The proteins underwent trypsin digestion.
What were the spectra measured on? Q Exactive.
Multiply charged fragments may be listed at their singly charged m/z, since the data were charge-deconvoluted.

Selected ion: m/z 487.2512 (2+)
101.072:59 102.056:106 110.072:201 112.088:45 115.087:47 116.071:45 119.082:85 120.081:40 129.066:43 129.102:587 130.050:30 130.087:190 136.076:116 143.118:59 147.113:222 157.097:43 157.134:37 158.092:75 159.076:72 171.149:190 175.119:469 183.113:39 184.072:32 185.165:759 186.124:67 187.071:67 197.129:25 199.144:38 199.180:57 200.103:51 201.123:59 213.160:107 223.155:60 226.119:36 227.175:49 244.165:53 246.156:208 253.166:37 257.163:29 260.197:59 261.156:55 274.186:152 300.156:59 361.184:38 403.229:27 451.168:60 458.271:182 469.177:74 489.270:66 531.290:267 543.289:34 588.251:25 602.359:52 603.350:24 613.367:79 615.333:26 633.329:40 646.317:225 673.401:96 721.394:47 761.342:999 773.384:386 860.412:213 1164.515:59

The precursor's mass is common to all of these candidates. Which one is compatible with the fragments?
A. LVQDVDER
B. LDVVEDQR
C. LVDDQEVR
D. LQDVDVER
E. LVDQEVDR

Choice C, LVDDQEVR. Totals of matched b and y ions: 4 for A, 3 for B, 8 for C, 3 for D and 5 for E.

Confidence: very strong, 99%
Peak annotations: y1 175.119, y2 274.186, y3 403.229, y4 531.290, y5 646.317, y6 761.342, y7 860.412, b2 213.160, y1-NH3 158.092, y2-NH3 257.163, a2 185.165, Imm-Q 101.072, Imm-E 102.056, Imm-R-NH3 112.088